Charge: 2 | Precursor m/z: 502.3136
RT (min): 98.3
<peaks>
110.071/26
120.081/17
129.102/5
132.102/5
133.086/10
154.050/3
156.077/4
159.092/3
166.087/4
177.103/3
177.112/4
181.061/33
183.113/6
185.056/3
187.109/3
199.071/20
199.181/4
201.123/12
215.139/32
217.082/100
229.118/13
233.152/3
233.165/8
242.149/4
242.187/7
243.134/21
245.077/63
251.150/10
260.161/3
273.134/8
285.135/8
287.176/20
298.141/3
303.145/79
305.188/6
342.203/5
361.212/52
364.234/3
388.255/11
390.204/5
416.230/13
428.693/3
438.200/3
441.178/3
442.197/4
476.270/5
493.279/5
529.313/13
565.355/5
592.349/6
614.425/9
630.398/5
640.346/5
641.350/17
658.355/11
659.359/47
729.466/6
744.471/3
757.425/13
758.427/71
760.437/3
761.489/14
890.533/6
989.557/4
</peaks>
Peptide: IEFIIKQL
How sure: probable
Elemental formula: C49H82N10O12; Calculated mass: 1002.6114 Da; Explained intensity: 14%; Protein: LisH domain-containing protein ARMC9 (ARMC9, Q7Z3E5); Measured neutral mass: 1002.613 Da
Annotated peaks: 120.081 -> immonium F, 132.102 -> y1, 215.139 -> a2, 242.149 -> y2-H2O, 243.134 -> b2, 260.161 -> y2, 388.255 -> y3, 390.204 -> b3, 614.425 -> y5, 744.471 -> b6, 761.489 -> y6, 890.533 -> y7
Likely co-fragmented peptide: DEVELIHF, charge 2, m/z 501.25; its peaks: 166.087 -> y1, 245.077 -> b2, 303.145 -> y2, 416.230 -> y3, 529.313 -> y4, 658.355 -> y5, 757.425 -> y6

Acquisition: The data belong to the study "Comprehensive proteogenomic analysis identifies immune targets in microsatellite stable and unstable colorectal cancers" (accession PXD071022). Organism: Homo sapiens. Sample conditions: material: primary tumor tissue (large intestine); clinical group: colorectal adenocarcinoma; extract: HLA class I peptides (W6/32 immunoprecipitation). The analysis was done without digesting the sample with a protease. Spectra from Orbitrap Ascend.